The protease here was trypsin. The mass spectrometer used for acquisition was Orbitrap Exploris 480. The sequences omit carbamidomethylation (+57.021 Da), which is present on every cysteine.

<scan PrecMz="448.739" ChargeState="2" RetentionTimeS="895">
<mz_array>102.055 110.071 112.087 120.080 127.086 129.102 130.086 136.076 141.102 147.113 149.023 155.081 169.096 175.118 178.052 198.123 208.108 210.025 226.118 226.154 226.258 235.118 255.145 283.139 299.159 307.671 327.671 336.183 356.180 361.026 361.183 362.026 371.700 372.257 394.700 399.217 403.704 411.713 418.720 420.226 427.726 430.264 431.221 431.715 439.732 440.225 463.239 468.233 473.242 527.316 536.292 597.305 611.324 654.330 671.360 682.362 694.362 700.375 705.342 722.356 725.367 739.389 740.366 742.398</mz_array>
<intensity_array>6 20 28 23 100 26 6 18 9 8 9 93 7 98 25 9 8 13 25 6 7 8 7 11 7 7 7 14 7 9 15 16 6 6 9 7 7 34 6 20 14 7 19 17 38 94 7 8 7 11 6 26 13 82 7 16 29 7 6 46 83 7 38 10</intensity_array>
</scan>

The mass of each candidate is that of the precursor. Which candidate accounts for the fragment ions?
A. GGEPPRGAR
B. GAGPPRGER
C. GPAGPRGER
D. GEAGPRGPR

Result: C, GPAGPRGER. How many b and y ions does each candidate match? 3 for A, 7 for B, 13 for C and 3 for D.

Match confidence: 0.99
Identified fragments: 175.118 y(1), 361.183 y(3), 307.671 y(5) 2+, 671.360 y(6), 336.183 y(6) 2+, 742.398 y(7), 371.700 y(7) 2+, 420.226 y(8) 2+, 155.081 b(2), 226.118 b(3), 283.139 b(4), 536.292 b(6), 722.356 b(8), 597.305 y(5)-NH3, 299.159 y(5)-NH3 2+, 654.330 y(6)-NH3, 327.671 y(6)-NH3 2+, 725.367 y(7)-NH3, 411.713 y(8)-NH3 2+, 208.108 b(3)-H2O, 127.086 a(2), 198.123 a(3), 255.145 a(4), 694.362 a(8), 439.732 prec-H2O 2+, 440.225 prec-NH3 2+, 141.102 internal PA-CO, 169.096 internal PA, 102.055 immonium E, 112.087 immonium R-NH3